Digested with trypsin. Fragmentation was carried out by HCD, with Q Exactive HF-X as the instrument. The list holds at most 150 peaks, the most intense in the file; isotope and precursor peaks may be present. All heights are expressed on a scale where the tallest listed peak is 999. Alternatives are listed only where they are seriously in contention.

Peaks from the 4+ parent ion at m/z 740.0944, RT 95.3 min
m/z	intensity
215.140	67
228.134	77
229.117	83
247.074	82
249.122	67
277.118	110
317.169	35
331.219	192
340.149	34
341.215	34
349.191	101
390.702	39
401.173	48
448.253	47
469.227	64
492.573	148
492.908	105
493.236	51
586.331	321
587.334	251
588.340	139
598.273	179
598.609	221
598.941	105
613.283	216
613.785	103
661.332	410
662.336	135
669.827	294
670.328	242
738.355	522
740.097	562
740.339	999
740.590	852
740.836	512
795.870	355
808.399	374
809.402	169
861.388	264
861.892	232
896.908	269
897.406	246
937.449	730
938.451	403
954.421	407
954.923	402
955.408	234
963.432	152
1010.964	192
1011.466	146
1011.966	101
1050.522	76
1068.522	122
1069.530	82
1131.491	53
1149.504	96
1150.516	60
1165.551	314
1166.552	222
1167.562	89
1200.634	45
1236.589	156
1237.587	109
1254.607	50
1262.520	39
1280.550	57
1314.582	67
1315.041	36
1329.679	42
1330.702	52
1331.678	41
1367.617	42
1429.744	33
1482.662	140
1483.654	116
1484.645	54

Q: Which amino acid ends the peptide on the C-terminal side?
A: R, arginine.

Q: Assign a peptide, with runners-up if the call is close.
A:
1. ERDLFFELDAMDHLESFIAECDRR: firm, 99%

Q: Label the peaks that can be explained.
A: 331.219 y_2, 613.283 y_10++, 669.827 y_11++, 738.355 y_12++, 492.573 y_12+++, 795.870 y_13++, 861.388 y_14++, 896.908 y_15++, 598.273 y_15+++, 954.421 y_16++, 1010.964 y_17++, 401.173 b_3, 661.332 b_5, 808.399 b_6, 937.449 b_7, 469.227 b_7++, 1050.522 b_8, 1165.551 b_9, 1236.589 b_10, 1367.617 b_11, 1482.662 b_12, 249.122 b_4-NH3++, 740.097 prec++++, 229.117 DL internal, 247.074 MD internal, 277.118 FE internal, 492.908 y_12+++ isotope, 598.609 y_15+++ isotope, 598.941 y_15+++ 2nd isotope, 613.785 y_10++ isotope, 662.336 b_5 isotope, 670.328 y_11++ isotope, 809.402 b_6 isotope, 861.892 y_14++ isotope, 897.406 y_15++ isotope, 938.451 b_7 isotope, 954.923 y_16++ isotope, 1011.466 y_17++ isotope, 1011.966 y_17++ 2nd isotope, 1166.552 b_9 isotope, 1167.562 b_9 2nd isotope, 1237.587 b_10 isotope, 1483.654 b_12 isotope, 1484.645 b_12 2nd isotope

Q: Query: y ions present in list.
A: y2, y10, y11, y12, y13, y14, y15, y16 and y17.

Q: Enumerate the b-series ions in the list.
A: b3, b5, b6, b7, b8, b9, b10, b11 and b12.